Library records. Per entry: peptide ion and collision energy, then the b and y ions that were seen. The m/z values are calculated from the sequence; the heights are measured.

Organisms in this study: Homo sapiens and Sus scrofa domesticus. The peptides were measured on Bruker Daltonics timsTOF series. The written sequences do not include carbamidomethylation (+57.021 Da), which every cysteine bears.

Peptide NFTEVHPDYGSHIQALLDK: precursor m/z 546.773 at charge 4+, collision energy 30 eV
(262.1397;0.28) "y2"
(280.1761;0.36) "y5^2+"
(364.6718;0.06) "b6^2+"
(375.2238;0.47) "y3"
(469.2769;0.83) "y8^2+"
(488.3079;0.58) "y4"
(541.3036;0.59) "y10^2+"
(559.3450;0.36) "y5"
(622.8353;0.74) "y11^2+"
(680.3488;0.67) "y12^2+"
(687.4036;0.41) "y6"
(728.8752;1.00) "y13^2+"
(797.4046;0.49) "y14^2+"
(800.4876;0.61) "y7"
(846.9388;0.76) "y15^2+"
(937.5466;0.15) "y8"
(1081.6000;0.07) "y10"
(1456.7430;0.35) "y13"

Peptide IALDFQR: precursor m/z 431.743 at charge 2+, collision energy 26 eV
(303.1775;0.37) "y2"
(450.2459;0.49) "y3"
(565.2729;0.31) "y4"
(678.3569;0.75) "y5"
(749.3940;1.00) "y6"

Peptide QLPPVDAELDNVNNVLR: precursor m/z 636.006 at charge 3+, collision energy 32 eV
(501.3144;0.42) "y4"
(615.3573;1.00) "y5"
(714.4257;0.33) "y6"
(721.3879;0.16) "b7"
(828.4686;0.06) "y7"
(832.9338;0.23) "y15^2+"
(850.4305;0.92) "b8"
(943.4955;0.06) "y8"
(1056.5796;0.48) "y9"

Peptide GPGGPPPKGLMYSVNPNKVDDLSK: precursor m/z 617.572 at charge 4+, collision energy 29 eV
(269.1244;0.54) "b4"
(347.2289;0.66) "y3"
(366.1772;0.48) "b5"
(429.7452;0.65) "b10^2+"
(459.7482;1.00) "y8^2+"
(463.2299;0.55) "b6"
(508.2746;0.57) "y9^2+"
(560.2827;0.82) "b7"
(565.2960;0.76) "y10^2+"
(658.3463;0.48) "y12^2+"
(676.3512;0.47) "y6"
(688.3777;0.50) "b8"
(739.8779;0.75) "y13^2+"
(804.4462;0.56) "y7"
(890.4509;0.71) "y16^2+"
(918.4891;0.30) "y8"
(945.9984;0.08) "b19^2+"
(954.4984;0.53) "y17^2+"
(1003.0248;0.88) "y18^2+"
(1015.5419;0.45) "y9"
(1051.5511;0.18) "y19^2+"
(1315.6852;0.33) "y12"

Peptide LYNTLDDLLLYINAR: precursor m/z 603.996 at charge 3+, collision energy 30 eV
(277.1547;0.27) "b2"
(318.6768;0.55) "y5^2+"
(360.1990;0.63) "y3"
(375.2189;0.56) "y6^2+"
(391.1976;0.35) "b3"
(473.2831;0.42) "y4"
(492.2453;0.27) "b4"
(636.3464;0.61) "y5"
(720.3563;0.27) "b6"
(749.4304;1.00) "y6"
(835.3832;0.32) "b7"
(862.5145;0.32) "y7"
(948.4673;0.28) "b8"
(1061.5514;0.29) "b9"
(1090.6255;0.50) "y9"

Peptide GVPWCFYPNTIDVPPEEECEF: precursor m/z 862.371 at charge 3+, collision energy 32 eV
(455.1595;0.70) "y3"
(584.2021;0.28) "y4"
(600.2599;0.65) "b5"
(747.3283;0.57) "b6"
(910.3916;0.39) "b7"
(939.3400;0.73) "y7"
(1036.3928;1.00) "y8"
(1121.4873;0.39) "b9"
(1135.4612;0.68) "y9"
(1222.5350;0.34) "b10"
(1250.4882;0.57) "y10"
(1335.6190;0.42) "b11"
(1549.7144;0.59) "b13"

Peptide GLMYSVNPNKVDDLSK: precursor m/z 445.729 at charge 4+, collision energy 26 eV
(234.1448;0.45) "y2"
(347.2289;0.41) "y3"
(402.7267;0.54) "y7^2+"
(459.7482;0.38) "y8^2+"
(462.2558;0.46) "y4"
(465.2166;0.16) "b4"
(508.2746;0.36) "y9^2+"
(552.2487;0.33) "b5"
(565.2960;1.00) "y10^2+"
(577.2828;0.39) "y5"
(658.3463;0.23) "y12^2+"
(676.3512;0.44) "y6"
(739.8779;0.42) "y13^2+"
(804.4462;0.23) "y7"
(918.4891;0.26) "y8"
(1015.5419;0.12) "y9"
(1129.5847;0.41) "y10"

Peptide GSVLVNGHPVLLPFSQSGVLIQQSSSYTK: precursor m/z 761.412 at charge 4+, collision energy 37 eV
(244.1292;0.70) "b3"
(357.2133;0.49) "b4"
(411.2238;0.16) "y3"
(431.2325;0.17) "b9^2+"
(498.2558;0.36) "y4"
(577.8062;0.58) "y10^2+"
(585.2878;0.30) "y5"
(627.3405;0.66) "y11^2+"
(672.3199;0.34) "y6"
(715.9114;1.00) "b14^2+"
(759.4274;0.57) "b15^2+"
(800.3785;0.35) "y7"
(823.4567;0.56) "b16^2+"
(895.4834;0.43) "b18^2+"
(928.4371;0.43) "y8"
(945.0176;0.46) "b19^2+"
(1041.5211;0.40) "y9"
(1154.6052;0.56) "y10"

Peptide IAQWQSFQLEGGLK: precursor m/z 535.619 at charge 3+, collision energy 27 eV
(374.2398;0.66) "y4"
(503.2824;1.00) "y5"
(616.3665;0.79) "y6"
(627.3250;0.78) "b5"
(714.3569;0.84) "b6"
(744.4250;0.74) "y7"
(978.5255;0.49) "y9"

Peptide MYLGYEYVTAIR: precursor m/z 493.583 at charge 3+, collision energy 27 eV
(288.2030;0.40) "y2"
(295.1111;0.21) "b2"
(359.2401;0.34) "y3"
(408.1952;0.30) "b3"
(460.2878;1.00) "y4"
(465.2166;0.11) "b4"
(559.3562;0.72) "y5"
(628.2800;0.19) "b5"
(722.4196;0.04) "y6"
(757.3226;0.28) "b6"
(851.4622;0.24) "y7"
(920.3859;0.30) "b7"
(1071.5470;0.15) "y9"

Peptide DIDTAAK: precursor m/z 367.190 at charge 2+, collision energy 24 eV
(218.1499;0.30) "y2"
(289.1870;0.24) "y3"
(390.2347;0.35) "y4"
(505.2617;1.00) "y5"
(618.3457;0.04) "y6"

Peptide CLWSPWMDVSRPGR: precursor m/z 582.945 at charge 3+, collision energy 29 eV
(274.1220;0.39) "b2"
(329.1932;0.37) "y3"
(459.2347;0.52) "y8^2+"
(460.2013;0.19) "b3"
(547.2333;0.09) "b4"
(552.2744;0.29) "y9^2+"
(600.8008;1.00) "y10^2+"
(644.3168;0.91) "y11^2+"
(671.3947;0.26) "y6"
(737.3564;0.60) "y12^2+"
(786.4217;0.24) "y7"
(793.8984;0.44) "y13^2+"
(917.4622;0.26) "y8"
(1200.5942;0.17) "y10"

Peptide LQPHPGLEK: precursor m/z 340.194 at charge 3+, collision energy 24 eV
(276.1554;0.63) "y2"
(340.6899;0.77) "y6^2+"
(389.2395;0.34) "y3"
(446.2609;1.00) "y4"
(543.3137;0.79) "y5"
(630.3358;0.58) "b6"
(680.3726;0.30) "y6"
(777.4254;0.46) "y7"